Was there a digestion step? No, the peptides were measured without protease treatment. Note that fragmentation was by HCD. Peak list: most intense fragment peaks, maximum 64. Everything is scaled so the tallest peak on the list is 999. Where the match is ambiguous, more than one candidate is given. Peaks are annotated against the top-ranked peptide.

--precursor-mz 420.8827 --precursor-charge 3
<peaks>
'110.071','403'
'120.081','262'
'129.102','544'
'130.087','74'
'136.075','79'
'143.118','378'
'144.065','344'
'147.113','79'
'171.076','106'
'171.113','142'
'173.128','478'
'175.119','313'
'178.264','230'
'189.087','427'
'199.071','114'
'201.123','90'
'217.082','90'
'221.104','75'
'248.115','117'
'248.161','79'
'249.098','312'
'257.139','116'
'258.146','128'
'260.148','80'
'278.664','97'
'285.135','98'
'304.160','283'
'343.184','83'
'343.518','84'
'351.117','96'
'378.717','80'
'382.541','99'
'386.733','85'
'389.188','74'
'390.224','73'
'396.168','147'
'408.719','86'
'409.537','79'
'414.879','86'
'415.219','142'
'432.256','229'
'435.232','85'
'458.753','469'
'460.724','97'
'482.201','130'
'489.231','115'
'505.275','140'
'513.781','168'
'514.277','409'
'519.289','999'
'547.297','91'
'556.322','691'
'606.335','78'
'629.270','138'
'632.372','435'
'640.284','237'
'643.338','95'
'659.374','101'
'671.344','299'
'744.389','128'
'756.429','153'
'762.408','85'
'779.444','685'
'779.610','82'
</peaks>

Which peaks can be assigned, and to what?
y1	175.119
y2	304.160
y3	432.256
y4	519.289
y4(2+)	260.148
y5	632.372
y6	779.444
y6(2+)	390.224
y7(2+)	458.753
y9(3+)	382.541
b2	217.082
b4	482.201
b5	629.270
y6-NH3	762.408
y8-H2O(2+)	513.781
b2-H2O	199.071
a2	189.087
precursor-H2O(3+)	414.879
internal-IS-CO	173.128
internal-IS	201.123
internal-HF-CO	257.139
internal-KE	258.146
internal-HF	285.135
imm. H	110.071
imm. F	120.081

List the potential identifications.
DTQHFISKER
Probability correct: 99%